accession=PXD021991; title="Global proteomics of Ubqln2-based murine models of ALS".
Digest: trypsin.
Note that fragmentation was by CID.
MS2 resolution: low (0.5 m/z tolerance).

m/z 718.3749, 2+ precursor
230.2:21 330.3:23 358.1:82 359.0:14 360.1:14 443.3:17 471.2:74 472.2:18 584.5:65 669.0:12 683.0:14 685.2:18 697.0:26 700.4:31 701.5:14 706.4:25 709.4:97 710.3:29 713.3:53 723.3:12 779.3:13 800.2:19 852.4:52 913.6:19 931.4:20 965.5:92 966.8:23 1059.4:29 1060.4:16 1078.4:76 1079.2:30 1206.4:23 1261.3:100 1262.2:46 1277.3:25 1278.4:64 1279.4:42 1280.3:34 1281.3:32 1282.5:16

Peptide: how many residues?
Peptide length = 10 residues.

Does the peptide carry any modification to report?
Yes, list a TMT 6/10/11-plex tag on the N-terminus.

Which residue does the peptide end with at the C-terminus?
Arginine, i.e. R.

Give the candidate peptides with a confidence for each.
(tmt)-QILESMQSDR (0.99)

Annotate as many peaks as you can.
330.3 = a1 | 358.1 = b1 | 359.0 = b1 iso1 | 443.3 = a2 | 471.2 = b2 | 472.2 = b2 iso1 | 584.5 = b3 | 685.2 = a4 | 709.4 = precursor-H2O²⁺ | 713.3 = b4 | 723.3 = y6 | 800.2 = b5 | 852.4 = y7 | 913.6 = b6-H2O | 931.4 = b6 | 965.5 = y8 | 1059.4 = b7 | 1060.4 = b7 iso1 | 1078.4 = y9 | 1079.2 = y9 iso1 | 1261.3 = b9 | 1262.2 = b9 iso1